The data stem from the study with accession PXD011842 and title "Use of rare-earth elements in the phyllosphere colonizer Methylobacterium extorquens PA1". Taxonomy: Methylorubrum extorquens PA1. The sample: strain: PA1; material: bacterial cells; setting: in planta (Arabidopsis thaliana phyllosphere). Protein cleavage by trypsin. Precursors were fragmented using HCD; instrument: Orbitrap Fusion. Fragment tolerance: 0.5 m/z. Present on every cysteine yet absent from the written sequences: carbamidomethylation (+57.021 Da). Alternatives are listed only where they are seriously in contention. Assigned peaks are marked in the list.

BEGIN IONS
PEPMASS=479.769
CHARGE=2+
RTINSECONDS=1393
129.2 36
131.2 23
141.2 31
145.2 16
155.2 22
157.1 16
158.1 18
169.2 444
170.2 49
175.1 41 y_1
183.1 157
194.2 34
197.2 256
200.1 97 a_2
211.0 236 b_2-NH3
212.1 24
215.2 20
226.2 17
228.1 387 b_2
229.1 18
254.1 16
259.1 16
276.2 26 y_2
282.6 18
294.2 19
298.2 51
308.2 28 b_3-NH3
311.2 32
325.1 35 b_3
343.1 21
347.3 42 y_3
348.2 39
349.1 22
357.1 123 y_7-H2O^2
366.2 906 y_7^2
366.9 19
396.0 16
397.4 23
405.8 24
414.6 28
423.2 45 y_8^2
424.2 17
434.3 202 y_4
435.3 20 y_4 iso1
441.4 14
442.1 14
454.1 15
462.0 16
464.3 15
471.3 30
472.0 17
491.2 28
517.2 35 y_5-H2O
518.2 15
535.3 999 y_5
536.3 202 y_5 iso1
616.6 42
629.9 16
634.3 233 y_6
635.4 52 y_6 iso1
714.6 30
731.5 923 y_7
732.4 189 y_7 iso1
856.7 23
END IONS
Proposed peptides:
1. LNPVTSATR (99%)
Modified residues: none | Calculated monoisotopic mass: 957.5243 Da | Bond coverage: 8 of 8 | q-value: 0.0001 | Observed mass: 957.523 Da | Order taken from the database: none